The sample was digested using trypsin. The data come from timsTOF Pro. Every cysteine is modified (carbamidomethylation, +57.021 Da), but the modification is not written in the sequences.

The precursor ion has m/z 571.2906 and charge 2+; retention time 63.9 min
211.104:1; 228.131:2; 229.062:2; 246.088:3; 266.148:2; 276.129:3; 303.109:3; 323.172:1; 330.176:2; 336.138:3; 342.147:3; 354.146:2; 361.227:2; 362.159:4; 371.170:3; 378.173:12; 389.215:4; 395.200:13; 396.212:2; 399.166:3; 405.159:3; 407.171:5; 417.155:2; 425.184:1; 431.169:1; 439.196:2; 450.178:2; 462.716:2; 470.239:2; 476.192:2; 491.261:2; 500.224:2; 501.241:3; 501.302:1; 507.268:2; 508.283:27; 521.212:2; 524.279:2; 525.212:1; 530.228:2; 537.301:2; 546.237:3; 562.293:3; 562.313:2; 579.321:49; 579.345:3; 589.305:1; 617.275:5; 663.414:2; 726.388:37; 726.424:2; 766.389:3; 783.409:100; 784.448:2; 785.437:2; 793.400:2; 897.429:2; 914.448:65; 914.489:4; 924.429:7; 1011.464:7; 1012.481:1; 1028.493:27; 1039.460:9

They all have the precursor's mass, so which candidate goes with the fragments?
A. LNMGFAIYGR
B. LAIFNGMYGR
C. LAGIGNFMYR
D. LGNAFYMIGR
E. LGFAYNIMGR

LNMGFAIYGR (A). Matched b and y fragment ions: 8 for A, 2 for B, 1 for C, 1 for D and 2 for E.

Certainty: 99%
Annotation: 211.104 is b2-NH3, 228.131 is b2, 246.088 is int NM, 276.129 is int GFA, 303.109 is int NMG, 342.147 is b3-NH3, 378.173 is y3-NH3, 389.215 is int GFAI, 395.200 is y3, 399.166 is b4-NH3, 407.171 is int MGFA, 450.178 is int NMGF, 491.261 is y4-NH3, 508.283 is y4, 546.237 is b5-NH3, 579.321 is y5, 617.275 is b6-NH3, 726.388 is y6, 766.389 is y7-NH3, 783.409 is y7, 897.429 is y8-NH3, 914.448 is y8, 1011.464 is y9-NH3, 1028.493 is y9